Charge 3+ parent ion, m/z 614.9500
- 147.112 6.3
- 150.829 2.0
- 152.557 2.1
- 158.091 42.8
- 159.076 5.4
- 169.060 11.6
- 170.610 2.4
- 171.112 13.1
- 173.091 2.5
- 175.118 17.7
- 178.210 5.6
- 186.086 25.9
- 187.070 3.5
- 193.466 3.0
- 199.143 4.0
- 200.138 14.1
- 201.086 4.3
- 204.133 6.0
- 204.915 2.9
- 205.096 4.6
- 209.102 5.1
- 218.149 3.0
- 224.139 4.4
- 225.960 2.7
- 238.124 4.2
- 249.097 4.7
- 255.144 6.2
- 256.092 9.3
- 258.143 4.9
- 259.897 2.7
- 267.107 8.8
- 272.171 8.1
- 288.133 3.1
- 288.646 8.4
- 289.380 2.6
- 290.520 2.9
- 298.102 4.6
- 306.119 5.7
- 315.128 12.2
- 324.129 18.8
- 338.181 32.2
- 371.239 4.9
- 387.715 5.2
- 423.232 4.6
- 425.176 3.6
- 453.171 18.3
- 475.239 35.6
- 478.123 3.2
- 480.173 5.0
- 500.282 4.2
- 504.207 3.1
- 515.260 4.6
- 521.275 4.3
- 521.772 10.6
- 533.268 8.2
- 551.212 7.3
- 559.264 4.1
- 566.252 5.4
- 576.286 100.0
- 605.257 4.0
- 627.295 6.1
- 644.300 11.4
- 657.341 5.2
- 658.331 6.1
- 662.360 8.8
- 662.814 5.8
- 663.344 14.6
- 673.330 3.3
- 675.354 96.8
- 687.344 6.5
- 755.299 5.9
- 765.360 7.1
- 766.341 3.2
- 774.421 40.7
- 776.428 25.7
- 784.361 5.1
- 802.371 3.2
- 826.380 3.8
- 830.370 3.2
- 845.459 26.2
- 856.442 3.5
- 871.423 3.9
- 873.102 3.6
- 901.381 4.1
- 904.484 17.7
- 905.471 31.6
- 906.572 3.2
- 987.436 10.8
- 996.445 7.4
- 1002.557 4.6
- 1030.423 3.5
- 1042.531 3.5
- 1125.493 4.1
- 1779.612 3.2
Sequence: NAEGFAKEC[Trioxidation]AVVTHYR [0.90]
Mods: trioxidation on C9
Chemical formula: C78H119N23O27S
Monoisotopic mass: 1841.8366 Da
Mass error: -4.6 ppm
Protein match: Proline--tRNA ligase (proS, A5FA31)
Position in protein: 81-96
Protein's organism: Flavobacterium johnsoniae
Measured neutral mass: 1841.828 Da
Residues the ladder does not order: N1-A2, G4-F5
Explained peaks: 175.118 y1 | 338.181 y2 | 475.239 y3 | 238.124 y3++ | 576.286 y4 | 288.646 y4++ | 675.354 y5 | 774.421 y6 | 387.715 y6++ | 845.459 y7 | 423.232 y7++ | 996.445 y8 | 1125.493 y9 | 627.295 y10++ | 662.814 y11++ | 186.086 b2 | 315.128 b3 | 559.264 y4-NH3 | 657.341 y5-H2O | 658.331 y5-NH3 | 169.060 b2-NH3 | 298.102 b3-NH3 | 830.370 b8-NH3 | 158.091 a2 | 159.076 EG-CO internal | 171.112 AV internal | 173.091 AE-CO internal | 187.070 EG internal | 199.143 VV internal | 200.138 AK internal | 201.086 AE internal | 205.096 GF internal | 258.143 KE internal | 480.173 AKEC[Trioxidation] internal

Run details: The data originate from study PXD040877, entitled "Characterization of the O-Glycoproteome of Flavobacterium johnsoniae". Species: Flavobacterium johnsoniae UW101. Experimental condition: strain: UW101; material: soluble fraction; extract: SDS-PAGE gel bands, trypsin digest. Enzyme used for proteolysis: trypsin. Mass spectrometer used: Orbitrap Fusion Lumos.